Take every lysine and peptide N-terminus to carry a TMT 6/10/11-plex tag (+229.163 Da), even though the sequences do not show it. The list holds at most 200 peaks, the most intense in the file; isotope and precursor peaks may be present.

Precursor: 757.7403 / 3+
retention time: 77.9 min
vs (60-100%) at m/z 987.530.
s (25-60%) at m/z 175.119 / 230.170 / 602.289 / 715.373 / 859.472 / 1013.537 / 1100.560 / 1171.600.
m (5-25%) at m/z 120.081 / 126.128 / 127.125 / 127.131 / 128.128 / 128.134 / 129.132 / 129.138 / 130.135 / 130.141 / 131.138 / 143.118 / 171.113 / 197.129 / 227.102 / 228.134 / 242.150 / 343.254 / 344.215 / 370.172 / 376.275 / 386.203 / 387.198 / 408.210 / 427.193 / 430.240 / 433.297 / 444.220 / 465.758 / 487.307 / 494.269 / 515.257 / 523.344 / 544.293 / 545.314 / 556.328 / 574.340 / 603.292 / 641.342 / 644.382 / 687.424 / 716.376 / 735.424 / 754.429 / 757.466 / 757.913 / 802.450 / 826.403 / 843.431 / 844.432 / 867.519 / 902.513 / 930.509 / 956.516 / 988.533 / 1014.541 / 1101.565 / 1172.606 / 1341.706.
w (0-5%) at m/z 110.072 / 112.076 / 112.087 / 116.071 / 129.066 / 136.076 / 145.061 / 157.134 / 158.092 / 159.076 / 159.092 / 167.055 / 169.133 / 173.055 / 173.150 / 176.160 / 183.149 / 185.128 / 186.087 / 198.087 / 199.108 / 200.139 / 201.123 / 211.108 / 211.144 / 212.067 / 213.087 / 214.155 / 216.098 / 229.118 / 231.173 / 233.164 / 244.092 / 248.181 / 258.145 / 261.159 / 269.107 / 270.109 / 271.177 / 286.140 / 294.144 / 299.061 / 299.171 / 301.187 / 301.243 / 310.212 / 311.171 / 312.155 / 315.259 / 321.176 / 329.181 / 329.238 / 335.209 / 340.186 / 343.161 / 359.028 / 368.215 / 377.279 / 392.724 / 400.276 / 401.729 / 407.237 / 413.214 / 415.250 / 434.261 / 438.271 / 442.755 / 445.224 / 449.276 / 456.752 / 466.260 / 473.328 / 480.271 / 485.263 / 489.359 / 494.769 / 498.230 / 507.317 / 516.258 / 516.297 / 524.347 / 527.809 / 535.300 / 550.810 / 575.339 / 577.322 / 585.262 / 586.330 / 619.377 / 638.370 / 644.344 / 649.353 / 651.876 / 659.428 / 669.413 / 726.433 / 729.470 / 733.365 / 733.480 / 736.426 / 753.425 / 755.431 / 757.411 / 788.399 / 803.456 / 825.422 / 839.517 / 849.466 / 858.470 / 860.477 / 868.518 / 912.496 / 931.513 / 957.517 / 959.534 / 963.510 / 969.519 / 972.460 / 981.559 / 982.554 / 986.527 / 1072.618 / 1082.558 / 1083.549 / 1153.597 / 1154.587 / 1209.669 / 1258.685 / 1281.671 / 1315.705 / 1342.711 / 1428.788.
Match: IGSSLDGAGLASGLQLSAGPDR, 0.99
Modifications: only the fixed ones
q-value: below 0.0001
Observed mass: 2270.199 Da
Order not shown by the fragments: P20-D21
Annotated peaks:
  112.087 imm(R-NH3)
  126.128 reporter
  127.125 reporter
  127.131 reporter
  128.128 reporter
  128.134 reporter
  129.066 int GA
  129.132 reporter
  129.138 reporter
  130.135 reporter
  130.141 reporter
  131.138 reporter
  143.118 int GL-CO
  145.061 int GS
  157.134 int LA-CO
  158.092 y1-NH3
  159.076 int AS
  171.113 int GL
  173.055 int DG
  175.119 y1
  185.128 int LA
  186.087 int GAG
  198.087 int ASG-H2O
  201.123 int SL
  213.087 int PD
  214.155 int LQ-CO
  216.098 int ASG
  229.118 int LD
  230.170 tag ion
  231.173 tag ion isotope
  242.150 int LQ
  244.092 int DGA
  258.145 int SGL
  270.109 int GPD
  286.140 int LDG
  299.171 int GLQ
  311.171 int QLS-H2O
  315.259 a1
  329.181 int QLS
  343.254 b1
  370.172 y3-NH3
  386.203 int SGLQ
  387.198 y3
  400.276 b2
  413.214 y8-H2O^2
  427.193 y4-NH3
  444.220 y4
  445.224 y4 isotope
  487.307 b3
  498.230 y5-NH3
  515.257 y5
  516.258 y5 isotope
  556.328 b4-H2O
  574.340 b4
  575.339 b4 isotope
  585.262 y6-NH3
  602.289 y6
  603.292 y6 isotope
  659.428 a5
  669.413 b5-H2O
  687.424 b5
  715.373 y7
  716.376 y7 isotope
  802.450 b6
  803.456 b6 isotope
  825.422 y8-H2O
  826.403 y8-NH3
  843.431 y8
  844.432 y8 isotope
  859.472 b7
  860.477 b7 isotope
  902.513 a8
  912.496 b8-H2O
  930.509 b8
  931.513 b8 isotope
  956.516 y9
  957.517 y9 isotope
  959.534 a9
  969.519 b9-H2O
  987.530 b9
  988.533 b9 isotope
  1013.537 y10
  1014.541 y10 isotope
  1082.558 y11-H2O
  1083.549 y11-H2O isotope
  1100.560 y11
  1101.565 y11 isotope
  1171.600 y12
  1172.606 y12 isotope
  1258.685 b12
  1315.705 b13
  1341.706 y14
  1342.711 y14 isotope
  1428.788 b14

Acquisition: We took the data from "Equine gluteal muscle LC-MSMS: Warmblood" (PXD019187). Taxon: Equus caballus. Sample details: strain: Warmblood; material: gluteus medius muscle; mixed groups: myofibrillar myopathy and control horses in one TMT10 set; extract: RIPA buffer protein extract, tryptic peptides. Proteolysis was carried out with trypsin. Data acquired on Q Exactive HF.